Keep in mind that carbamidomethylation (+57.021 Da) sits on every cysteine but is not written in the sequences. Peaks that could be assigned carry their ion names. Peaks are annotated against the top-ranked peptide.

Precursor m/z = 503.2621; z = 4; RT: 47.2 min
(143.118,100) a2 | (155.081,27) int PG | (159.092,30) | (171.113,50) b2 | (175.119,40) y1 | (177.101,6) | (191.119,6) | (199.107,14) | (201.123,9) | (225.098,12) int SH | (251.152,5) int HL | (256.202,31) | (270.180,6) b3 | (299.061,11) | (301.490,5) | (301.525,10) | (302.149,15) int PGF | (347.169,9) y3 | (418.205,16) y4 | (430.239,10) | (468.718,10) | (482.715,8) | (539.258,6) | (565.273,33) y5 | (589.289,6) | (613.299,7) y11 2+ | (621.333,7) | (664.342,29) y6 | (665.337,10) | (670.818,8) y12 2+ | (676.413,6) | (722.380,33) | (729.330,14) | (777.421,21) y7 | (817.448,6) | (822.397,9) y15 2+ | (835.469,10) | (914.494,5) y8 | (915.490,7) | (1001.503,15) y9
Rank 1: AVVPGFVDSHSHLVFAGDR 99%
Precursor error: +3.7 ppm; Share of listed intensity explained: 62%; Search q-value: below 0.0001

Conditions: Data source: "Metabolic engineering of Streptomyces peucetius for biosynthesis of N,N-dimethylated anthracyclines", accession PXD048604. The biological source of the sample is Streptomyces peucetius subsp. caesius. Proteins were digested with trypsin. Run on Q Exactive HF, fragmented with HCD.